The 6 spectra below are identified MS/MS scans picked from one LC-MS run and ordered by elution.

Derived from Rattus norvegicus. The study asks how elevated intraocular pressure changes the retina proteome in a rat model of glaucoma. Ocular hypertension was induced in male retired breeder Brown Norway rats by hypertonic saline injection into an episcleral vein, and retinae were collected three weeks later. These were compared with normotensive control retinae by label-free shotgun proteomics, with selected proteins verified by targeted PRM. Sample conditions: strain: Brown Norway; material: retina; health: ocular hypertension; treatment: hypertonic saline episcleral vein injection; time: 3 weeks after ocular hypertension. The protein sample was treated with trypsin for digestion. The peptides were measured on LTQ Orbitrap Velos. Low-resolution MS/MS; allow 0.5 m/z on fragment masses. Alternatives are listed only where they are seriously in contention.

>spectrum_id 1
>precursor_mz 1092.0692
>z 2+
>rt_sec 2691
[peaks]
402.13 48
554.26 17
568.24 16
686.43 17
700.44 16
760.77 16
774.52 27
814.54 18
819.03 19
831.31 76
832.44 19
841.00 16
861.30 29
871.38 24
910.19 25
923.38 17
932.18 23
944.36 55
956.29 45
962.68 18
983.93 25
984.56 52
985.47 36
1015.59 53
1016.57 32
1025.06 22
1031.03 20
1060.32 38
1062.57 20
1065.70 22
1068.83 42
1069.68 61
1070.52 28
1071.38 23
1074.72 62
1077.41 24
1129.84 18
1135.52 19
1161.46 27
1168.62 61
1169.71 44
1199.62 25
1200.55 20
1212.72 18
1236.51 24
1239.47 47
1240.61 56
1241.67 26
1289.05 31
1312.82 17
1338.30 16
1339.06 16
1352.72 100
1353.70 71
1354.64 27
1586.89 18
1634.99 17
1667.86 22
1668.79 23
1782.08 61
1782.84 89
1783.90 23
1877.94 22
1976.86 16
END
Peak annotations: 402.13 y4+, 774.52 y8+, 831.31 y9+ +G, 944.36 y10+ +L, 1015.59 y11+ +A, 1199.62 y13+ +LA, 1312.82 y14+ +L, 871.38 b7+, 984.56 b8+ +L, 1168.62 b10+ +LA, 1239.47 b11+ +A, 1352.72 b12+ +L, 1667.86 b16+, 1782.08 b17+ +N, 700.44 y7-NH3+, 1877.94 y19-H2O+, 832.44 y9+ 13C, 985.47 b8+ 13C, 1016.57 y11+ 13C, 1169.71 b10+ 13C, 1200.55 y13+ 13C, 1353.70 b12+ 13C, 1668.79 b16+ 13C
Best match: MRYVASYLLAALGGNSNPSAK (90%)
Formula: C96H155N27O29S
Theoretical neutral mass: 2182.1205 Da
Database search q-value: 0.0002
Residues the ladder does not order: M1-Y7, L9-A10, G14-S16, P18-K21

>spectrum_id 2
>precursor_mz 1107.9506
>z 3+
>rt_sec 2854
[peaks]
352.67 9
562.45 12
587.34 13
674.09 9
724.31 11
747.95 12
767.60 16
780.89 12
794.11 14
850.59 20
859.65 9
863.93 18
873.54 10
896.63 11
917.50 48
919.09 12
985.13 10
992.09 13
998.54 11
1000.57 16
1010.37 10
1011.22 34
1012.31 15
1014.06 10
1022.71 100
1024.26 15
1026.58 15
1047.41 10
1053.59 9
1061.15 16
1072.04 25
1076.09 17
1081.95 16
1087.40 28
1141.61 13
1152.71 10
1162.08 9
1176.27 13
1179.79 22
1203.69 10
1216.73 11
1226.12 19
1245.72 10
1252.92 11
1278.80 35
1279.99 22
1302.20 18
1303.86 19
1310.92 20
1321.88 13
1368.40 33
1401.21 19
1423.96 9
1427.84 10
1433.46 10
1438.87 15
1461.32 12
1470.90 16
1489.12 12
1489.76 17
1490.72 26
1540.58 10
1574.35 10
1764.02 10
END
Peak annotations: 587.34 y5+, 1000.57 y9+, 1489.76 y14+, 917.50 y18++, 1022.71 y20++ +PL, 1072.04 y21++ +V, 1179.79 b12+, 1278.80 b13+ +V, 859.65 b18++, 1010.37 b21++ +DGE, 1162.08 b24++ +TTT, 1226.12 b25++ +Q, 1310.92 b27++ +GL, 1368.40 b28++ +D, 1574.35 b32++, 1461.32 y29-H2O++, 850.59 b18-H2O++, 1152.71 b24-H2O++, 1216.73 b25-H2O++, 1279.99 b13+ 13C
Best match: GILVGIKVDKGVVPLAGTDGETTTQGLDGLLER (90%)
Formula: C145H249N39O49
Theoretical neutral mass: 3320.8191 Da
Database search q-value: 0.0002
Taxon: Rattus norvegicus
Residues the ladder does not order: G1-V12, P14-L15, A16-T18, G20-E21, G26-L27, G29-E32

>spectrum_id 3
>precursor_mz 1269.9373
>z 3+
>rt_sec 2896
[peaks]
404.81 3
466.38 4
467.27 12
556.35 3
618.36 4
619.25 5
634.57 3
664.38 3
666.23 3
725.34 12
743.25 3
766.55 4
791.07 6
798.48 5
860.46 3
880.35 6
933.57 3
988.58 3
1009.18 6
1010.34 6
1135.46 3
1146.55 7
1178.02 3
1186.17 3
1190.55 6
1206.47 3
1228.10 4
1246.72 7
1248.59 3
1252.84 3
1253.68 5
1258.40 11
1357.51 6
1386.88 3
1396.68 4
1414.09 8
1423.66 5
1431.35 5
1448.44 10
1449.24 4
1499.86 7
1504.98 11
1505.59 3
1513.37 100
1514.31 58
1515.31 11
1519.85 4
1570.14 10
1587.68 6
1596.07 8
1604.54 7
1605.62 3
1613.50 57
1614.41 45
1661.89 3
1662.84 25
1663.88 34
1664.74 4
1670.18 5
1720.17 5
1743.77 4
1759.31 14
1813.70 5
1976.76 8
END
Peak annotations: 1448.44 y13+, 725.34 y13++, 1513.37 y26++, 1570.14 y27++ +L, 1613.50 y28++ +S, 1662.84 y29++ +V, 1596.07 b28++, 1504.98 y26-NH3++, 1663.88 b30-H2O++, 1449.24 y13+ 13C
Best match: QGANIVSLPEC(+57.02)FNSPYGTNYFPEYAEKIPGESTK (90%)
Formula: C171H251N41O56S
Theoretical neutral mass: 3806.7774 Da
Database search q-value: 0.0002
Taxon: Rattus norvegicus
Residues the ladder does not order: Q1-I5, P9-F21, P22-I28, P29-K34

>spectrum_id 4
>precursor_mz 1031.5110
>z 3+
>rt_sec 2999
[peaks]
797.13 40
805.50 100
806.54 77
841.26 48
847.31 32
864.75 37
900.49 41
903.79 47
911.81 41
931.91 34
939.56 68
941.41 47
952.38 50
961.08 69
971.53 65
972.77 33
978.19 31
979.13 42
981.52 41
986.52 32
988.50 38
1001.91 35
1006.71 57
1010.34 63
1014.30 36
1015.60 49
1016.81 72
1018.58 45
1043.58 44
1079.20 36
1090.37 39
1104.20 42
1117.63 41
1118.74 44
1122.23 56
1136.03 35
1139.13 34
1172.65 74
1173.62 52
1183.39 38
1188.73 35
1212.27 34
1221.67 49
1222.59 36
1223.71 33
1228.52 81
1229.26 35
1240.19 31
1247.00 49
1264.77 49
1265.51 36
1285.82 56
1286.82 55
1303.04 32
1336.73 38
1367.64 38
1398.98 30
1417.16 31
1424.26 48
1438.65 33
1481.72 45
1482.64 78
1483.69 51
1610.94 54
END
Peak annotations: 1043.58 y9+, 1172.65 y10+ +E, 1285.82 y11+ +L, 1610.94 y14+ +PNN, 1229.26 y23++, 1482.64 b15+, 961.08 b19++, 1417.16 b27++, 1173.62 y10+ 13C, 1286.82 y11+ 13C, 1483.69 b15+ 13C
Best match: YGKDATNVGDEGGFAPNNLENKDALELLK (90%)
Formula: C134H210N36O48
Theoretical neutral mass: 3091.5098 Da
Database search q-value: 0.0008
Taxon: Rattus norvegicus
Residues the ladder does not order: Y1-T6, N7-A15, P16-N18, N21-L27, L28-K29

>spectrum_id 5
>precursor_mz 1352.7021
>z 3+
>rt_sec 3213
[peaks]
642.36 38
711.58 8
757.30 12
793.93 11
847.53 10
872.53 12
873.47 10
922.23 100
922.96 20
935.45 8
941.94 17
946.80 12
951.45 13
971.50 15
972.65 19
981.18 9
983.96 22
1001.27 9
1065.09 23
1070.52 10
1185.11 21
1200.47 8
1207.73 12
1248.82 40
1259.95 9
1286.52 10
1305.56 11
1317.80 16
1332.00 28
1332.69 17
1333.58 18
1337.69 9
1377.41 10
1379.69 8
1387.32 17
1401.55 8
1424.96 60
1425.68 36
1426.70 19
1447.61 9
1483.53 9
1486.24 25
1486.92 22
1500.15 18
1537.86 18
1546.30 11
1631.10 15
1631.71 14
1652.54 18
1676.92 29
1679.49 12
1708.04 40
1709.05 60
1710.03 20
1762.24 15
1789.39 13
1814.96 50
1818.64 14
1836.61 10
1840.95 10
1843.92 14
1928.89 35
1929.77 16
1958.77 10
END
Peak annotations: 642.36 y6+, 757.30 y7+ +D, 971.50 y9+ +LT, 1070.52 y10+ +V, 1447.61 y13+ +YTL, 922.23 y17++, 935.45 y26+++, 1709.05 y31++, 1928.89 b17+, 1248.82 b23++, 1305.56 b24++ +L, 1708.04 b31++, 1929.77 b17+ 13C
Best match: VLTPTQVM(+15.99)NRPSSISWDGLDPGKLYTLVLTDPDAPSR (90%)
Formula: C179H287N47O58S
Theoretical neutral mass: 4055.0674 Da
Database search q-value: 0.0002
Taxon: Rattus norvegicus
Residues the ladder does not order: V1-Q6, V7-P11, S12-D17, G18-D20, P21-K23, Y25-L27, L29-T30, P32-R37

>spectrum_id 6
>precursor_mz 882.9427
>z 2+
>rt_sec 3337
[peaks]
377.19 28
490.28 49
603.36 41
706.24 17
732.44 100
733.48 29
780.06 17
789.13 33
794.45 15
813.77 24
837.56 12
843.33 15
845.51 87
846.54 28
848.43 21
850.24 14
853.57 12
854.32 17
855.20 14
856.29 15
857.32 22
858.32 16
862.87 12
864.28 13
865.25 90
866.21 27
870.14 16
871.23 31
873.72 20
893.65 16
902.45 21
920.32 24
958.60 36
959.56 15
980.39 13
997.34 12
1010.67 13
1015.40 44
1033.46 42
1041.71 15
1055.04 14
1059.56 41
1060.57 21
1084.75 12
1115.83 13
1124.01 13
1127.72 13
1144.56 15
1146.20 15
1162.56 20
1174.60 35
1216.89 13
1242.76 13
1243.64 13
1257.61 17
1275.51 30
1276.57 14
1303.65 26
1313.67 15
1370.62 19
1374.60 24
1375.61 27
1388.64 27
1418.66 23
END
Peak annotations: 377.19 y3+ +TTR, 490.28 y4+ +L, 603.36 y5+ +I, 732.44 y6+ +E, 845.51 y7+ +I, 958.60 y8+ +L, 1059.56 y9+ +T, 1174.60 y10+ +D, 1303.65 y11+ +E, 1418.66 y12+ +D, 789.13 y14++ +GT, 706.24 b7+, 920.32 b9+ +TL, 1033.46 b10+ +I, 1162.56 b11+ +E, 1275.51 b12+ +I, 1388.64 b13+ +L, 1015.40 b10-H2O+, 1144.56 b11-H2O+, 1257.61 b12-H2O+, 1370.62 b13-H2O+, 733.48 y6+ 13C, 846.54 y7+ 13C, 959.56 y8+ 13C, 1060.57 y9+ 13C, 1276.57 b12+ 13C
Best match: GMGTDEDTLIEILTTR (99%)
Formula: C73H125N19O29S
Theoretical neutral mass: 1763.8611 Da
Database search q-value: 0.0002
Taxon: Rattus norvegicus
Residues the ladder does not order: G1-M2, G3-T4, T14-R16